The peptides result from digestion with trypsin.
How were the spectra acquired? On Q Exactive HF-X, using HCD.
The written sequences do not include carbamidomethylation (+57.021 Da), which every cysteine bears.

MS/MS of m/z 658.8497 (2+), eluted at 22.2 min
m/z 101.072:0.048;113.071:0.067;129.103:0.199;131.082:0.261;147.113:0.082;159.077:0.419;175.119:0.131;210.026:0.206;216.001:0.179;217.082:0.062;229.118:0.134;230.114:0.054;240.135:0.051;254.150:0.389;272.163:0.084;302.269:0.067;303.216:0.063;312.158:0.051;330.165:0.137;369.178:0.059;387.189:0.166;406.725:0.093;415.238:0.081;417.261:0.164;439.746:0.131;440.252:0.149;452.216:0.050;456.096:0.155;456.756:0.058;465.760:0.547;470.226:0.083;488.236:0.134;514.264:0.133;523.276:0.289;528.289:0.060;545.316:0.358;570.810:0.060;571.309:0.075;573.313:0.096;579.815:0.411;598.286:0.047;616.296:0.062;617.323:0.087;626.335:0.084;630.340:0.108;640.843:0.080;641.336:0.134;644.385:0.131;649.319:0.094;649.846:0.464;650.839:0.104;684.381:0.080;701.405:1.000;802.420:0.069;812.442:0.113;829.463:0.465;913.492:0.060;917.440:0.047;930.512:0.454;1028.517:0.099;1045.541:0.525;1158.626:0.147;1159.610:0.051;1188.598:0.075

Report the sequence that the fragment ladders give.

The precursor ion at m/z 658.8497 carries charge 2+, so its neutral mass is 1315.685 Da.

With water plus a proton (19.018) as the starting point, the y ladder from the C-terminus reads:
y1 147.113: +128.095 = K
y2 303.216: +156.103 = R
y3 417.261: +114.045 = N
y4 545.316: +128.055 = Q
y5 644.385: +99.069 = V
y6 701.405: +57.020 = G
y7 829.463: +128.058 = Q
y8 930.512: +101.049 = T
y9 1045.541: +115.029 = D
y10 1158.626: +113.085 = L/I
End of the y ladder to MH+: 158.07 = possibly A + S, or G + T

b ladder as read from the N-terminus, with a proton (1.007) as the base:
b2 159.077: +158.070 = possibly A + S, or G + T
b3 272.163: +113.086 = L/I
b4 387.189: +115.026 = D
b5 488.236: +101.047 = T
b6 616.296: +128.060 = Q

What the steps support is (158.070 Da)LDTQGVQNRK; they leave the rest open. Leu and Ile weigh the same, so both are written L.

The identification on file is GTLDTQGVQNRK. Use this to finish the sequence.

158.070 Da is GT, whose residues add up to 158.069.
Total: 1315.684 Da calculated, 1315.685 Da from the precursor.

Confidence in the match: very strong, 99%
Explained peaks: 101.072 is immonium Q; 129.103 is y1-H2O; 131.082 is a2; 147.113 is y1; 159.077 is b2; 217.082 is int(DT); 229.118 is int(LD); 230.114 is int(TQ); 254.150 is b3-H2O; 272.163 is b3; 303.216 is y2; 312.158 is int(TLD-H2O); 330.165 is int(TLD); 369.178 is b4-H2O; 387.189 is b4; 406.725 is y7-NH3(2+); 415.238 is y7(2+); 417.261 is y3; 456.756 is y8-H2O(2+); 465.760 is y8(2+); 470.226 is b5-H2O; 488.236 is b5; 514.264 is y9-H2O(2+); 523.276 is y9(2+); 528.289 is y4-NH3; 545.316 is y4; 570.810 is y10-H2O(2+); 571.309 is y10-NH3(2+); 579.815 is y10(2+); 598.286 is b6-H2O; 616.296 is b6; 630.340 is y11(2+); 644.385 is y5; 649.846 is prec-H2O(2+); 684.381 is y6-NH3; 701.405 is y6; 812.442 is y7-NH3; 829.463 is y7; 913.492 is y8-NH3; 930.512 is y8; 1028.517 is y9-NH3; 1045.541 is y9; 1158.626 is y10